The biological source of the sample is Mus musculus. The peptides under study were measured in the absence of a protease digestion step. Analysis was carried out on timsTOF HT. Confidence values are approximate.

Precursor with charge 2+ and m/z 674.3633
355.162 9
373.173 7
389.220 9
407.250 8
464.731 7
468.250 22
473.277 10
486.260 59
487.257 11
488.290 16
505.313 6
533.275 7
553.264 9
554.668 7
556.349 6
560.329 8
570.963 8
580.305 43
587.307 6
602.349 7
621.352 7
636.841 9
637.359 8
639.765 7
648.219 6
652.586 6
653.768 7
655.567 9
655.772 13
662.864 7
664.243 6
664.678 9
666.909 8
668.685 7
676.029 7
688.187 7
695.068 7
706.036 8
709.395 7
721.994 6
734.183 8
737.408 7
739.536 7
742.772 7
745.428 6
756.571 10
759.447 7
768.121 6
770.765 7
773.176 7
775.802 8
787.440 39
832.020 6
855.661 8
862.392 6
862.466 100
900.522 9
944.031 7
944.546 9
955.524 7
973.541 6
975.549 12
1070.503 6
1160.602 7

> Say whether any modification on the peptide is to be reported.
Yep: acetylation on the N-terminus.

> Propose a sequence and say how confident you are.
[+42.0106]-SDKLPYKVADIG
Chance of being right: 0.99
Lower-ranked matches: n/a

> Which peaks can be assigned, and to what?
y6	602.35
y8 +PY	862.47
y9 +L	975.55
b3 +[+42.0106]-SDK	373.17
b4 +L	486.26
b8	973.54
b10 2+ +AD	580.31
b11 2+ +I	636.84
b3-H2O	355.16
b4-H2O	468.25
b8-H2O	955.52
internal PYK	389.22
internal PYKV	488.29

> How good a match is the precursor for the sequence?
Calc. m/z 674.3614, error +2.9 ppm.